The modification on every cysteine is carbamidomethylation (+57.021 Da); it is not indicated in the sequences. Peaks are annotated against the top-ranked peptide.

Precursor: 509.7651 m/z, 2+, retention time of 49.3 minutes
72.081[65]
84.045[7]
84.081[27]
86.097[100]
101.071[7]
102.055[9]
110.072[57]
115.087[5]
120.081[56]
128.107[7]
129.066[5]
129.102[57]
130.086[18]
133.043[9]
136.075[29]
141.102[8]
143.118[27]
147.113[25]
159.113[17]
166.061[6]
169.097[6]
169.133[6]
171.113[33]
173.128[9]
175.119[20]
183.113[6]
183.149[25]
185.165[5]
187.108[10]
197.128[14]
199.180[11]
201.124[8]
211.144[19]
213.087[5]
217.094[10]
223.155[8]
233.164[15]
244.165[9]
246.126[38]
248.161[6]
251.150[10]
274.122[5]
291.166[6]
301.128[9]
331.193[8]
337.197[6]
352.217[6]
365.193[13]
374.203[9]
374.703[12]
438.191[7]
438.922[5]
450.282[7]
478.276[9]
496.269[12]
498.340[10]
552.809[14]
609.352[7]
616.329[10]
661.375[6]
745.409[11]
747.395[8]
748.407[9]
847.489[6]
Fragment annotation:
imm(E-H2O) 84.045
imm(K-NH3) 84.081
imm(L/I) 86.097
imm(E) 102.055
y1-H2O+ 129.102
y1-NH3+ 130.086
a1+ 133.043
y1+ 147.113
a2+ 246.126
b2+ 274.122
y7+ 745.409
Proposed peptides:
1. CLGEGILEK (80%)
Neutral mass: 1017.516 Da

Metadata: Sample source (organism): Mus musculus. Sample conditions: strain: C57BL/6; material: jejunum enterocytes. Protease for the digest: trypsin. Dissociation method: HCD.